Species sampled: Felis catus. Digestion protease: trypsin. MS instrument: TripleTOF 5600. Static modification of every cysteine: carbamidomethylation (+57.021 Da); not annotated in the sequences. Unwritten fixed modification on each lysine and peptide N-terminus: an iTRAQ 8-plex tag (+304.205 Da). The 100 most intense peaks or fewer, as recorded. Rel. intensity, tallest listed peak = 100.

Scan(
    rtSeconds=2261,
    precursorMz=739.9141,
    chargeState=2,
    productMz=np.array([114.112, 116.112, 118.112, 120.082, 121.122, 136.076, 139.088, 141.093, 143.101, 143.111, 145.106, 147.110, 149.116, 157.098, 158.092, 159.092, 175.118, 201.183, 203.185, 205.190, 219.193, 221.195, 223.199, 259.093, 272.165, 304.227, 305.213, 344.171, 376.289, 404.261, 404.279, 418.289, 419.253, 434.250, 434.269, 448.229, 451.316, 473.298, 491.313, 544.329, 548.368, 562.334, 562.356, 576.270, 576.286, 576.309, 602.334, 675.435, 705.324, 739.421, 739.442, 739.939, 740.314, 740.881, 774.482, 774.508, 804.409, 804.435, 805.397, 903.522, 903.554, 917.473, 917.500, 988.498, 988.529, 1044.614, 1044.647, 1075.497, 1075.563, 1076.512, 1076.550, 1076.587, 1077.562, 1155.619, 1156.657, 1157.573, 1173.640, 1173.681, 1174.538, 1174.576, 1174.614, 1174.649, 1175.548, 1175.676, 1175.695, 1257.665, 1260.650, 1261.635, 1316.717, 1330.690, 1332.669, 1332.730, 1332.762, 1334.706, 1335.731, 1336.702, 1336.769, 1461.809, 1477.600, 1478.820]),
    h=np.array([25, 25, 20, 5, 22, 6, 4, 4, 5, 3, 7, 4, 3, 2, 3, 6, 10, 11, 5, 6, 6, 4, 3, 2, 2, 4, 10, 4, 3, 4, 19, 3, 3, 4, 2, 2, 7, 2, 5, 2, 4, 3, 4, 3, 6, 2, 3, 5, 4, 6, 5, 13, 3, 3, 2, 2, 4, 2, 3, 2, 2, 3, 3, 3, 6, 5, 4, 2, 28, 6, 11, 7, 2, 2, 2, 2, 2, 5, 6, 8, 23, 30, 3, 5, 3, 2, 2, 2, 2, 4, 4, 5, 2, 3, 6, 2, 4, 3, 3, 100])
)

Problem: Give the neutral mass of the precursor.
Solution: First m/z − 1.00728, then × 2: 1477.814 Da.

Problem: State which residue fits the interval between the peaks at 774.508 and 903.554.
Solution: A residue mass of 129.043, that of glutamate (E), matches the observed gap of 129.046.

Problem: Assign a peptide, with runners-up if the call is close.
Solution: VSAIVEQSWR
Estimated confidence: confident

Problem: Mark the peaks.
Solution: reporter 114.112 | reporter 116.112 | reporter 118.112 | reporter 121.122 | y(1)-17 158.092 | imm W 159.092 | y(1) 175.118 | whole tag 305.213 | y(2)-17 344.171 | a(1) 376.289 | b(1) 404.279 | y(3) 448.229 | b(2)-18 473.298 | b(2) 491.313 | b(3)-18 544.329 | b(3) 562.356 | y(4) 576.286 | b(4) 675.435 | y(5) 705.324 | b(5) 774.508 | y(6) 804.409 | b(6) 903.554 | y(7) 917.473 | y(8) 988.529 | y(9) 1075.563 | prec 1478.820

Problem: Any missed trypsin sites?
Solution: None were missed.

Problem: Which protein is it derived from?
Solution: UBC core domain-containing protein (UBE2A, A0ABI7VUG8), residues 216 to 225.